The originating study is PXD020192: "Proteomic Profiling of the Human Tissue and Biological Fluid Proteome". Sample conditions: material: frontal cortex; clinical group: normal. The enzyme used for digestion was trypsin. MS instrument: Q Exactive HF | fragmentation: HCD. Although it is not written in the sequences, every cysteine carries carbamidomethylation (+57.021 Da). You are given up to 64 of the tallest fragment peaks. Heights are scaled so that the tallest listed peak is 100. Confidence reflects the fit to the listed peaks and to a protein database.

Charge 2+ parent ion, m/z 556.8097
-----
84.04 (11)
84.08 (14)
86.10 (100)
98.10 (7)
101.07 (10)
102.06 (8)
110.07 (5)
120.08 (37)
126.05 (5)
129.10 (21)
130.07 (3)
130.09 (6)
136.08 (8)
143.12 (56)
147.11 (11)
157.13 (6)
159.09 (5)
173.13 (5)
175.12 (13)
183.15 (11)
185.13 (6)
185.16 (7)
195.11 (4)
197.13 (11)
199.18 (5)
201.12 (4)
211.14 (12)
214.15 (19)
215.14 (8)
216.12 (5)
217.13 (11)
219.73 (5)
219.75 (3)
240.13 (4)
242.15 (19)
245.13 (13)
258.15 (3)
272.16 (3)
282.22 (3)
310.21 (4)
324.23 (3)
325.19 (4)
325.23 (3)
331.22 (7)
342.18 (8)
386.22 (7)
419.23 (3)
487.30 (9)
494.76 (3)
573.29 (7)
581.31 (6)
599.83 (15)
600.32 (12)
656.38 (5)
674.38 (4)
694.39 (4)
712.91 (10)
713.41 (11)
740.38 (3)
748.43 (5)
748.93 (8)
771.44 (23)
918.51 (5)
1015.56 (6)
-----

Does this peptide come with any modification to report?
None to report.

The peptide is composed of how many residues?
Length: 11 residues.

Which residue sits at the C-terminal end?
K = lysine.

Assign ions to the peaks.
84.04 = immonium Q-NH3, 84.08 = immonium K-NH3, 86.10 = immonium L/I, 101.07 = immonium Q, 120.08 = immonium F, 129.10 = y1-H2O, 130.09 = y1-NH3, 147.11 = y1, 195.11 = b2, 240.13 = internal PAA, 242.15 = internal AIG, 258.15 = y2-NH3, 342.18 = b3, 386.22 = y8(2+), 419.23 = y4, 581.31 = b6, 656.38 = y7-H2O, 674.38 = y7, 694.39 = b7, 771.44 = y8, 918.51 = y9, 1015.56 = y10

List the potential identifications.
PPFPAAIGSQK - 0.99

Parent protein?
PH and SEC7 domain-containing protein 3 (PSD3, Q9NYI0), residues 903 to 913.

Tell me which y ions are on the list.
y1, y4, y7, y8, y9 and y10.